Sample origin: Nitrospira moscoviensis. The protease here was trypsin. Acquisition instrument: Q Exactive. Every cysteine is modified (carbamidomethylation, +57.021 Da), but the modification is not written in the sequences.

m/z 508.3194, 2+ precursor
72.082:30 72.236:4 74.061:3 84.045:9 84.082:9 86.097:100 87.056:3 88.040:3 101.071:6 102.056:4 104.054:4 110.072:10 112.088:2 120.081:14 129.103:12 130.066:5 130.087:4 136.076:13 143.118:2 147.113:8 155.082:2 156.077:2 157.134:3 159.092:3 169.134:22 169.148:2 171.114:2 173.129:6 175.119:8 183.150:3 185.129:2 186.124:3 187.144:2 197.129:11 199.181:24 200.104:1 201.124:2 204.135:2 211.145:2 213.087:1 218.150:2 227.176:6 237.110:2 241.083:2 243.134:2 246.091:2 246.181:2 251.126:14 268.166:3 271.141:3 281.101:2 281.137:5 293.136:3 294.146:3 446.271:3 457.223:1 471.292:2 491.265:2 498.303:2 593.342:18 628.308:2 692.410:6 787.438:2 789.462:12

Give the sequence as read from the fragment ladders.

Taking the precursor at m/z 508.3194 with its charge of 2+, we get a neutral mass of 1014.624 Da.

y ladder, starting at 19.018 for water plus a proton, read from the C-terminus:
y1 175.119: +156.101 = R
y? 446.271: +271.152 = a stretch of undetermined residues
y? 593.342: +147.071 = F
y? 692.410: +99.068 = V
y? 789.462: +97.052 = P
From the last y ion up to MH+: 226.17 = possibly L/I + L/I

These singly charged ions give only part of the sequence: <226.17>PVF<271.152>R.

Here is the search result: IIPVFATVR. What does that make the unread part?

The gap of 226.17 is II, calculated 226.168.
The gap of 271.152 is ATV, calculated 271.153.
The whole peptide comes to 1014.623 Da, against 1014.624 measured.

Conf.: secure, 99%
Assignments: 72.082 Imm-V; 74.061 Imm-T; 86.097 Imm-L/I; 112.088 Imm-R-NH3; 120.081 Imm-F; 169.134 internal PV-CO; 173.129 internal TV-CO; 175.119 y(1)+; 183.150 internal IP-CO; 197.129 internal PV; 199.181 a(2)+; 201.124 internal TV; 211.145 internal IP; 227.176 b(2)+; 446.271 y(4)+; 593.342 y(5)+; 692.410 y(6)+; 789.462 y(7)+